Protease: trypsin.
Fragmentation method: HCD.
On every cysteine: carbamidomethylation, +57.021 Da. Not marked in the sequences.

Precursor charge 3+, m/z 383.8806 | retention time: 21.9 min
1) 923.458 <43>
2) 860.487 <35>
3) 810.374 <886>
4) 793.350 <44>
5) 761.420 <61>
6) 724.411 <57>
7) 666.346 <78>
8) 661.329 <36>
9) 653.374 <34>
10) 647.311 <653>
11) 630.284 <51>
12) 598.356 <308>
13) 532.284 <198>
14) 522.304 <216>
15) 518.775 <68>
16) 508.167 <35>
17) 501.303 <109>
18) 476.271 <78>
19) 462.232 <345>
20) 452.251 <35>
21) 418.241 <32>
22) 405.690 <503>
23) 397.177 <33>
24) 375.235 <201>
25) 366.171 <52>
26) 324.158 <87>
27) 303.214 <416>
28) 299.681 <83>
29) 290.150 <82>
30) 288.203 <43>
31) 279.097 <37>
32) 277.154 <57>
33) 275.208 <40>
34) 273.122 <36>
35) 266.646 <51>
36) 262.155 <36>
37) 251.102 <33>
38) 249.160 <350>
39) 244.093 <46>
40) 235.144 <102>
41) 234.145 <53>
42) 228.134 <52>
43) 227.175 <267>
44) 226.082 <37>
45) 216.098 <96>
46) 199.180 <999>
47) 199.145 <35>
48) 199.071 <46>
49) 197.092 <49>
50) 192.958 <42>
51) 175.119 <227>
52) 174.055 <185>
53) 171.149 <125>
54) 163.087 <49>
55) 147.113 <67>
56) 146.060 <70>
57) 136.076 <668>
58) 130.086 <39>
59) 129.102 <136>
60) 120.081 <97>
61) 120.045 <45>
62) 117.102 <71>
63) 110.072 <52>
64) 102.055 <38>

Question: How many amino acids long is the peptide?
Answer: 9 residues long.

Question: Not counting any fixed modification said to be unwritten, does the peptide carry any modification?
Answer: Yes; deamidation on N7.

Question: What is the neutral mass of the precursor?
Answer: Mass (neutral) 1148.620 Da, computed as (m/z − 1.00728) × 3.

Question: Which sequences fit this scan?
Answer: LLIYDNN[Deamidated]KR, very strong

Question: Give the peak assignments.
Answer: 175.119 = y1, 303.214 = y2, 418.241 = y3, 532.284 = y4, 266.646 = y4^2, 647.311 = y5, 324.158 = y5^2, 810.374 = y6, 405.690 = y6^2, 923.458 = y7, 462.232 = y7^2, 518.775 = y8^2, 227.175 = b2, 630.284 = y5-NH3, 793.350 = y6-NH3, 397.177 = y6-NH3^2, 199.180 = a2, 249.160 = int. IY-CO, 251.102 = int. YD-CO, 277.154 = int. IY, 279.097 = int. YD, 508.167 = int. YDNN[Deamidated], 136.076 = immonium Y